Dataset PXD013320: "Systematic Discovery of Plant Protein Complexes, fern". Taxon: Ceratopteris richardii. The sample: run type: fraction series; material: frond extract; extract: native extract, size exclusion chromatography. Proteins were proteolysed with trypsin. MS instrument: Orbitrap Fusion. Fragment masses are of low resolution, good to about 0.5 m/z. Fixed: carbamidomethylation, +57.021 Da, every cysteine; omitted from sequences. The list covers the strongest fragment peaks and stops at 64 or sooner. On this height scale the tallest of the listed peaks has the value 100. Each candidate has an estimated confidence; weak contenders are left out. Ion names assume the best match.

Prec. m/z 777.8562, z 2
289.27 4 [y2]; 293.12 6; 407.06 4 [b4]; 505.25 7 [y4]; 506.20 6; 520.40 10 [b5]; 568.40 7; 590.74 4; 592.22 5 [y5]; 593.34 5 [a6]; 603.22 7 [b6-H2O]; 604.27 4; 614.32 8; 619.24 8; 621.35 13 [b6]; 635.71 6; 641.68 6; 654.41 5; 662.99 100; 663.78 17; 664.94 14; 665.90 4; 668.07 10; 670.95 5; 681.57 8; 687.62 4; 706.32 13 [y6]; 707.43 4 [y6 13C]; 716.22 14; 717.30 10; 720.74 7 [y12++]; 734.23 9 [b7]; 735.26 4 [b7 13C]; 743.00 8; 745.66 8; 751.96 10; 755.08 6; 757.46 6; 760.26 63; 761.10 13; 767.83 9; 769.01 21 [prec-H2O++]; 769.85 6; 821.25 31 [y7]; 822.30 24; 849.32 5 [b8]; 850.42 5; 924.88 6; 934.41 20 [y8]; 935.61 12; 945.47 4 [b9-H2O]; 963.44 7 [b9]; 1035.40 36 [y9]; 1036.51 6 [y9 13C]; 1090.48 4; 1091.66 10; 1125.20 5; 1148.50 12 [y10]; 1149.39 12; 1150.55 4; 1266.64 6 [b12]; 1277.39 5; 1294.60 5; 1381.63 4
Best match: GGYEITIDNSSENR, 99%
Modifications: none
Formula: C63H99N19O27
Precursor mass error: +1.3 ppm
Cleavages seen: 9 of 13
Precursor neutral mass: 1553.698 Da
Residues whose order the peaks leave open: Y3-E4, S11-E12, N13-R14